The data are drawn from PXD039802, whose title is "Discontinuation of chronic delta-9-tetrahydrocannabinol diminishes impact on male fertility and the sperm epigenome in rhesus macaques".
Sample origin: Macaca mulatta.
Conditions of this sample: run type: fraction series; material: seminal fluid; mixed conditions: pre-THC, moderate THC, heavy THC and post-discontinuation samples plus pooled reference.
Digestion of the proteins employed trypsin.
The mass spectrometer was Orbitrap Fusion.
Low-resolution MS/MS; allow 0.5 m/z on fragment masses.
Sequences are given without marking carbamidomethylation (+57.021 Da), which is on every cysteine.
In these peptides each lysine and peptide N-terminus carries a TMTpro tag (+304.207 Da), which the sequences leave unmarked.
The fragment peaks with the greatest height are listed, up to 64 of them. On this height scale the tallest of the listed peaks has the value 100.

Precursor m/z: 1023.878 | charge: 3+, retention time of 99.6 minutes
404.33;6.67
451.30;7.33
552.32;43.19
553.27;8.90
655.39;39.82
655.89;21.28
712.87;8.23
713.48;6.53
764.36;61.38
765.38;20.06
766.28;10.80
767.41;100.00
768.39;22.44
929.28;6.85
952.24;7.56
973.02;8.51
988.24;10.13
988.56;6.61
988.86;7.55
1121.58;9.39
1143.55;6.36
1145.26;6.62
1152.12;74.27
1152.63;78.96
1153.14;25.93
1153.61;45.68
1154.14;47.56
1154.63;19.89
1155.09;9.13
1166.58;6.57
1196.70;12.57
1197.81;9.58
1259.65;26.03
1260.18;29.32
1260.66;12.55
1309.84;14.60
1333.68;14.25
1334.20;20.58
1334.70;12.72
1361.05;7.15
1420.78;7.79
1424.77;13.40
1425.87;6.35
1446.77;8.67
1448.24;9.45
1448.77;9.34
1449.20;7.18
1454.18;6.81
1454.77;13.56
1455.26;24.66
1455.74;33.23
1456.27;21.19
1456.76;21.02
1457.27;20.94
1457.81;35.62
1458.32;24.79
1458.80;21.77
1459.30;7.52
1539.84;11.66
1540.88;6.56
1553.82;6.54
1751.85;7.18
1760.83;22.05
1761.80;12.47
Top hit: VTFDPTSSYTLEDLKPDTLYR - confident, 99%
Modified residues: only the fixed ones | Elemental formula: C127[13C]14H219N27[15N]4O44 | Calculated mass: 3068.6203 Da | Cleavages seen: 10 of 20 | Precursor neutral mass: 3068.612 Da | Residues the ladder does not order: T2-D4, P5-L11, P16-D17, L19-Y20
Ions assigned: 404.33 b1, 451.30 y3, 552.32 y4, 553.27 y4 iso1, 655.39 y8(2+), 712.87 y9(2+), 764.36 y6, 765.38 y6 iso1, 767.41 b4, 768.39 b4 iso1, 1121.58 b8-H2O, 1152.12 y17(2+), 1196.70 y7, 1197.81 y7 iso1, 1259.65 b17(2+), 1309.84 y8, 1333.68 y20(2+), 1424.77 y9, 1425.87 y9 iso1, 1448.24 b20(2+), 1553.82 y10, 1760.83 b13, 1761.80 b13 iso1